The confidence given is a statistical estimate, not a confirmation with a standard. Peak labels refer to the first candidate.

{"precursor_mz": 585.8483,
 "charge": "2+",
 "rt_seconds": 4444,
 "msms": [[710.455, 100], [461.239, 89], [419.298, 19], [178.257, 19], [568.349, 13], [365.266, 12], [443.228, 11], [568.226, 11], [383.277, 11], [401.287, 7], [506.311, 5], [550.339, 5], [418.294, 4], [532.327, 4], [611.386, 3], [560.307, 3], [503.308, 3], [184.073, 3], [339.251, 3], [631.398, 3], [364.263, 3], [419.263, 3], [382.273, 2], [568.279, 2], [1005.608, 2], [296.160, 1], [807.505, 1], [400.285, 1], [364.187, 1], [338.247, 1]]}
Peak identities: 364.187 = y3 +PTF, 461.239 = y4 +P, 560.307 = y5 +V, 383.277 = b3 +RIL, 611.386 = b5 +DI, 710.455 = b6 +V, 807.505 = b7 +P, 1005.608 = b9 +PT, 503.308 = b9++, 443.228 = y4-H2O, 365.266 = b3-H2O, 296.160 = internal PPT
Putative peptide: RILDIVPPTF, probability 99%
Mods: none
Mass error: +1.0 ppm
Bonds covered: 5 of 9
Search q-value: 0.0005
Source protein: Nuclear cap-binding protein subunit 1 (NCBP1, Q09161)
Taxon: Homo sapiens
Order not fixed by the main ion series: R1-L3, D4-I5, P8-T9

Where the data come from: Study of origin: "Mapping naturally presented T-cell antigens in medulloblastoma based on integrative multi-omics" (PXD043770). The sample was sourced from Homo sapiens. The spectra come from peptides that were not subjected to protease digestion. Mass spectrometer Orbitrap Fusion Lumos, fragmentation CID.